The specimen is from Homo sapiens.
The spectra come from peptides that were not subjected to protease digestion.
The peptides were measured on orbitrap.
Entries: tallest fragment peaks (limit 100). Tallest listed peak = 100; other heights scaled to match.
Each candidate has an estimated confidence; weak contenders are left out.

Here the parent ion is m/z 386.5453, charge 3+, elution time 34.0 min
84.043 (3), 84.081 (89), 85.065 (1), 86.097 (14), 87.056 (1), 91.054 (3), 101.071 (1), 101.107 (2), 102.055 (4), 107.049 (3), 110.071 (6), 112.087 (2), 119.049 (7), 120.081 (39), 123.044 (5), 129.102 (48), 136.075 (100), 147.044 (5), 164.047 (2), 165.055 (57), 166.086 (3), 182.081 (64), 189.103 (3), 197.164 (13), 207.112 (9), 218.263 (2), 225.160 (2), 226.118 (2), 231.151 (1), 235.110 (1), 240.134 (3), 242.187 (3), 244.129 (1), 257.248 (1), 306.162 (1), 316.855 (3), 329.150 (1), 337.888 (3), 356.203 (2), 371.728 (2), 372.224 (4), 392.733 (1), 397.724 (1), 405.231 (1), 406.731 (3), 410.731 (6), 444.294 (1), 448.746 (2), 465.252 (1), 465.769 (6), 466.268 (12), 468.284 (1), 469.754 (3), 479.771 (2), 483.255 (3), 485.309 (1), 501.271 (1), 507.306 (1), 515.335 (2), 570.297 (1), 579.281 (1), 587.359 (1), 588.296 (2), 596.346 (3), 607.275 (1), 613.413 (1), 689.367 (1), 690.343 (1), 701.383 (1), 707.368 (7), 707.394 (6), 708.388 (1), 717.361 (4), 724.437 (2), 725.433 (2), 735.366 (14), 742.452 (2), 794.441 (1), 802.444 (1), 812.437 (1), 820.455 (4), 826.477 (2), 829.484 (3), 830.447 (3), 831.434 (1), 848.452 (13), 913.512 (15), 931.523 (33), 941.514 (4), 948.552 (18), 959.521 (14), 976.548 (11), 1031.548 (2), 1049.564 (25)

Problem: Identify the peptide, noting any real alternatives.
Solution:
  KIKDKESFY (99%)

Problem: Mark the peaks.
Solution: 182.081 -> y1, 329.150 -> y2, 242.187 -> b2, 485.309 -> b4, 613.413 -> b5, 742.452 -> b6, 371.728 -> b6 2+, 829.484 -> b7, 976.548 -> b8, 225.160 -> b2-NH3, 468.284 -> b4-NH3, 724.437 -> b6-H2O, 725.433 -> b6-NH3, 406.731 -> b7-NH3 2+, 959.521 -> b8-NH3, 479.771 -> b8-H2O 2+, 101.107 -> a1, 948.552 -> a8, 372.224 -> internal KDK, 501.271 -> internal KDKE, 84.043 -> imm E-H2O, 84.081 -> imm K-NH3, 86.097 -> imm L/I, 102.055 -> imm E, 120.081 -> imm F, 136.075 -> imm Y

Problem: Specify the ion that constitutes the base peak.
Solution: The peak at m/z 136.075 is the ion imm Y, which here means the immonium ion of tyrosine.

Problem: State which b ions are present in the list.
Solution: b2, b4, b5, b6, b7 and b8.